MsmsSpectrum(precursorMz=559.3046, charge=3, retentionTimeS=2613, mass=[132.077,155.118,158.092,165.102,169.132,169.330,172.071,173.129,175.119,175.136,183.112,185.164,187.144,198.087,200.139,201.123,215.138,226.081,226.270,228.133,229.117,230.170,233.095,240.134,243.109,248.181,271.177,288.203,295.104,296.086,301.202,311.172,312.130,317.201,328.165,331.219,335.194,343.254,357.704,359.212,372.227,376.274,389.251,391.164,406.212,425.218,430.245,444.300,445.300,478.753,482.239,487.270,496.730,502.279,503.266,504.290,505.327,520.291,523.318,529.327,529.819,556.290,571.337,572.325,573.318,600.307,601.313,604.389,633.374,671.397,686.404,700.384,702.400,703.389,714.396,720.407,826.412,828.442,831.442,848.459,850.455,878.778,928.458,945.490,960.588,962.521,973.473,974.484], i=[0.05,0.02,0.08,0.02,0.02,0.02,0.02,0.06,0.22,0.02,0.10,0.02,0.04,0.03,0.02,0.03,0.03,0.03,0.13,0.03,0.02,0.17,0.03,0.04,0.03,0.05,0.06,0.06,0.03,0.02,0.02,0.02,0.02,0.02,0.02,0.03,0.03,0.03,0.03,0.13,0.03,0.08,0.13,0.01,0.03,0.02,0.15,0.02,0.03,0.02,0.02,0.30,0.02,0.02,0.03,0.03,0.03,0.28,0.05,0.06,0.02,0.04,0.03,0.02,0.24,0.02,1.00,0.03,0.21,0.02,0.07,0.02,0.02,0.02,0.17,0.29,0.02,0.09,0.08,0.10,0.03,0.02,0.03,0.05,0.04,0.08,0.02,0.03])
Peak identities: 175.12 -> y1 +R, 288.20 -> y2 +L, 389.25 -> y3 +T, 520.29 -> y4 +M, 633.37 -> y5 +L, 720.41 -> y6 +S, 848.46 -> y7 +Q, 359.21 -> b1 +(+229.16)-E, 430.25 -> b2 +A, 487.27 -> b3 +G, 601.31 -> b4 +N, 714.40 -> b5 +I, 828.44 -> b6 +N, 158.09 -> y1-NH3, 271.18 -> y2-NH3, 372.23 -> y3-NH3, 502.28 -> y4-H2O, 503.27 -> y4-NH3, 702.40 -> y6-H2O, 831.44 -> y7-NH3, 945.49 -> y8-NH3, 331.22 -> a1, 573.32 -> a4, 686.40 -> a5, 172.07 -> GN internal, 173.13 -> SL-CO internal, 183.11 -> SL-H2O internal, 187.14 -> TL-CO internal, 200.14 -> NI-CO internal, 201.12 -> SL internal, 215.14 -> TL internal, 228.13 -> NI internal, 233.10 -> MT internal, 243.11 -> NQ internal, 230.17 -> tag ion
First choice: (+229.16)-EAGNINQSLMTLR 0.99
Modifications: a TMT 6/10/11-plex tag on the N-terminus | Protein match: Kinesin-like protein KIF23 (KIF23, Q02241) | Protein positions: 356-368 | Stretches of unproven order: none

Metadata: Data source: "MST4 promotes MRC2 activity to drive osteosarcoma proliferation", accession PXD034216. The specimen is from Homo sapiens. The sample: strain: SaOS-2; material: osteosarcoma cells; tmt mix: MST4 overexpression and empty vector control, three replicates each. Cleavage enzyme: trypsin. Run on Orbitrap Fusion, fragmented with HCD.